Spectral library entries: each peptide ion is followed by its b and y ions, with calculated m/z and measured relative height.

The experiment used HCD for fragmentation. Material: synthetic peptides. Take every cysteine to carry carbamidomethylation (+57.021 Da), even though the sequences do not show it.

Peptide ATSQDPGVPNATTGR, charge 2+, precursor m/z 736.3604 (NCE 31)
173.092   0.06 <b2>
175.119   0.01 <y1>
232.140   0.02 <y2>
333.188   0.02 <y3>
358.688   0.02 <y7 2+>
388.183   0.02 <b4>
408.222   0.02 <y8 2+>
434.236   0.03 <y4>
485.259   0.11 <y10 2+>
503.210   0.11 <b5>
505.273   0.02 <y5>
542.773   0.02 <y11 2+>
619.316   0.01 <y6>
657.284   0.02 <b7>
716.369   0.98 <y7>
756.352   0.15 <b8>
815.437   0.04 <y8>
872.458   0.08 <y9>
969.511   1.00 <y10>
1084.538   0.13 <y11>
1212.597   0.01 <y12>
1299.629   0.02 <y13>

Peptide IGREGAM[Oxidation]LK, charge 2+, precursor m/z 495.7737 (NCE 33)
147.113   1.00 <y1>
171.113   0.04 <b2>
260.197   0.44 <y2>
292.661   0.04 <b6 2+>
327.214   0.12 <b3>
366.179   0.33 <b7 2+>
407.232   0.18 <y3>
410.721   0.01 <y7 2+>
422.721   0.01 <b8 2+>
439.232   0.17 <y8 2+>
456.257   0.06 <b4>
478.269   0.04 <y4>
513.278   0.05 <b5>
535.291   0.06 <y5>
584.315   0.61 <b6>
664.333   0.08 <y6>
731.350   0.98 <b7>
820.435   0.02 <y7>
844.435   0.36 <b8>
877.456   0.11 <y8>

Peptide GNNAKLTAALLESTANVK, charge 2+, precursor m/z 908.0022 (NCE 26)
357.152   0.55 <b4>
431.261   0.15 <y4>
598.331   0.51 <b6>
619.341   0.24 <y6>
699.378   0.22 <b7>
729.930   0.24 <y14 2+>
748.384   0.16 <y7>
770.416   0.22 <b8>
834.949   0.18 <b17 2+>
861.468   0.50 <y8>
954.537   0.41 <b10>
974.552   0.25 <y9>
1045.589   0.63 <y10>
1116.626   0.36 <y11>
1196.663   0.14 <b12>
1217.674   0.80 <y12>
1330.758   1.00 <y13>

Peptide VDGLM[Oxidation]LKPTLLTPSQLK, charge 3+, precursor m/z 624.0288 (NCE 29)
147.113   0.04 <y1>
215.103   0.23 <b2>
260.197   0.04 <y2>
272.124   0.16 <b3>
286.674   0.22 <y5 2+>
337.198   0.09 <y6 2+>
385.208   0.04 <b4>
388.255   0.03 <y3>
475.287   0.09 <y4>
486.265   0.02 <b9 2+>
532.244   0.05 <b5>
542.807   0.05 <b10 2+>
549.332   0.07 <y10 2+>
572.340   1.00 <y5>
599.349   0.02 <b11 2+>
613.379   0.08 <y11 2+>
645.328   0.08 <b6>
649.873   0.04 <b12 2+>
669.921   0.04 <y12 2+>
673.388   0.57 <y6>
743.439   0.24 <y13 2+>
773.423   0.04 <b7>
786.472   0.26 <y7>
799.981   0.04 <y14 2+>
828.492   0.35 <y15 2+>
886.005   0.38 <y16 2+>
899.556   0.05 <y8>
971.523   0.06 <b9>
1000.604   0.04 <y9>
1084.607   0.14 <b10>
1097.656   0.33 <y10>
1197.691   0.04 <b11>
1225.751   0.02 <y11>
1298.739   0.02 <b12>
1338.836   0.01 <y12>

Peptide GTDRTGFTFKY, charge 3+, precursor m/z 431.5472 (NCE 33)
159.076   0.40 <b2>
182.081   0.48 <y1>
279.650   0.07 <y4 2+>
294.640   0.03 <b6 2+>
310.176   1.00 <y2>
353.184   0.03 <y5 2+>
430.204   0.24 <b4>
432.219   0.09 <y7 2+>
457.245   0.33 <y3>
510.269   0.05 <y8 2+>
531.252   0.21 <b5>
556.280   0.05 <b10 2+>
558.292   0.35 <y4>
567.783   0.23 <y9 2+>
588.274   0.57 <b6>
618.306   0.04 <y10 2+>
705.361   0.05 <y5>
735.342   0.21 <b7>

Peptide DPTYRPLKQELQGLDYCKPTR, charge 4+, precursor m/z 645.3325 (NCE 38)
175.119   0.20 <y1>
187.113   0.02 <y3 2+>
213.087   0.12 <b2>
251.161   0.02 <y4 2+>
276.167   0.06 <y2>
314.135   0.09 <b3>
317.153   0.01 <b5 2+>
331.176   0.09 <y5 2+>
367.201   0.01 <b9 3+>
373.219   1.00 <y3>
412.708   0.17 <y6 2+>
413.205   0.10 <y10 3+>
422.222   0.02 <b7 2+>
470.221   0.07 <y7 2+>
486.269   0.01 <b8 2+>
501.314   0.34 <y4>
526.763   0.02 <y8 2+>
550.298   0.02 <b9 2+>
555.274   0.11 <y9 2+>
579.298   0.01 <y14 3+>
614.820   0.02 <b10 2+>
619.303   0.04 <y10 2+>
633.299   0.06 <b5>
661.345   0.31 <y5>
671.362   0.02 <b11 2+>
675.845   0.05 <y11 2+>
740.367   0.02 <y12 2+>
755.732   0.02 <y18 3+>
763.902   0.02 <b13 2+>
789.414   0.04 <y19 3+>
804.396   0.01 <y13 2+>
820.444   0.06 <b14 2+>
824.408   0.22 <y6>
843.436   0.04 <b7>
868.443   0.01 <y14 2+>
877.957   0.03 <b15 2+>
939.435   0.20 <y7>
971.531   0.05 <b8>
973.512   0.01 <y16 2+>
1052.519   0.04 <y8>
1109.541   0.17 <y9>
1237.599   0.05 <y10>
1341.716   0.01 <b11>
1350.683   0.02 <y11>
1479.726   0.01 <y12>

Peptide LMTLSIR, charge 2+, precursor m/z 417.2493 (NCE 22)
175.119   0.02 <y1>
245.132   0.22 <b2>
288.203   0.01 <y2>
295.187   0.03 <y5 2+>
346.180   0.05 <b3>
360.707   0.03 <y6 2+>
375.235   0.12 <y3>
459.264   0.01 <b4>
488.319   0.11 <y4>
546.296   0.01 <b5>
589.367   1.00 <y5>
720.407   0.15 <y6>

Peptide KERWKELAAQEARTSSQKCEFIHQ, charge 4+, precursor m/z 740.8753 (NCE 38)
147.076   0.81 <y1>
284.135   1.00 <y2>
364.714   0.10 <b5 2+>
397.219   0.13 <y3>
414.246   0.15 <b3>
429.235   0.17 <b6 2+>
485.777   0.19 <b7 2+>
521.296   0.20 <b8 2+>
544.288   0.09 <y4>
556.814   0.09 <b9 2+>
600.325   0.25 <b4>
620.844   0.07 <b10 2+>
667.348   0.05 <b17 3+>
673.330   0.12 <y5>
685.365   0.12 <b11 2+>
728.420   0.18 <b5>
796.386   0.06 <y13 2+>
798.934   0.07 <b13 2+>
806.405   0.12 <b20 3+>
833.361   0.16 <y6>
855.427   0.08 <b21 3+>
857.463   0.23 <b6>
936.490   0.12 <b16 2+>
960.455   0.09 <y16 2+>
995.974   0.07 <y17 2+>
1000.519   0.25 <b17 2+>
1064.567   0.12 <b18 2+>

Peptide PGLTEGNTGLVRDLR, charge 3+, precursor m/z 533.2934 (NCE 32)
155.081   0.58 <b2>
175.119   0.13 <y1>
268.166   0.25 <b3>
288.203   1.00 <y2>
369.213   0.06 <b4>
403.230   0.01 <y3>
414.756   0.01 <y7 2+>
465.280   0.02 <y8 2+>
498.256   0.05 <b5>
550.812   0.32 <y10 2+>
615.333   0.34 <y11 2+>
655.839   0.22 <b13 2+>
665.857   0.68 <y12 2+>
722.399   0.31 <y13 2+>
750.910   0.86 <y14 2+>

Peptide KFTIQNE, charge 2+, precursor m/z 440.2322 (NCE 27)
148.060   0.68 <y1>
262.103   0.82 <y2>
276.171   0.40 <b2>
309.684   0.17 <b5 2+>
366.706   0.03 <b6 2+>
377.218   0.42 <b3>
390.162   0.17 <y3>
490.302   1.00 <b4>
503.246   0.03 <y4>
604.294   0.02 <y5>
618.361   0.50 <b5>
732.404   0.21 <b6>

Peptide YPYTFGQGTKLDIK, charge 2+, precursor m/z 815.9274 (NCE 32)
147.113   0.55 <y1>
260.197   0.73 <y2>
261.123   1.00 <b2>
375.224   0.20 <y3>
424.187   0.32 <b3>
488.308   0.11 <y4>
525.234   0.28 <b4>
553.814   0.11 <y10 2+>
604.338   0.13 <y11 2+>
616.403   0.19 <y5>
672.303   0.07 <b5>
685.869   0.12 <y12 2+>
686.333   0.29 <b12 2+>
734.396   0.75 <y13 2+>
774.472   0.35 <y7>
902.531   0.11 <y8>
959.552   0.66 <y9>
1106.620   0.67 <y10>
1143.547   0.10 <b10>
1207.668   0.78 <y11>
1370.731   0.55 <y12>
1371.658   0.51 <b12>

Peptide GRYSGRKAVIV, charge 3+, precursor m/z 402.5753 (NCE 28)
118.086   0.20 <y1>
214.130   0.01 <b2>
231.170   0.06 <y2>
339.178   0.01 <b6 2+>
377.193   0.01 <b3>
403.225   0.05 <b7 2+>
438.744   0.19 <b8 2+>
488.278   1.00 <b9 2+>
496.798   0.01 <y9 2+>
544.820   0.58 <b10 2+>
677.348   0.01 <b6>
975.548   0.01 <b9>

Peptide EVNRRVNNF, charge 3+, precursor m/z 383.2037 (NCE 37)
166.086   1.00 <y1>
229.118   0.09 <b2>
328.185   0.33 <b5 2+>
377.720   0.22 <b6 2+>
403.225   0.36 <y6 2+>
434.741   0.89 <b7 2+>
460.246   0.49 <y7 2+>
491.762   0.76 <b8 2+>
499.262   0.14 <b4>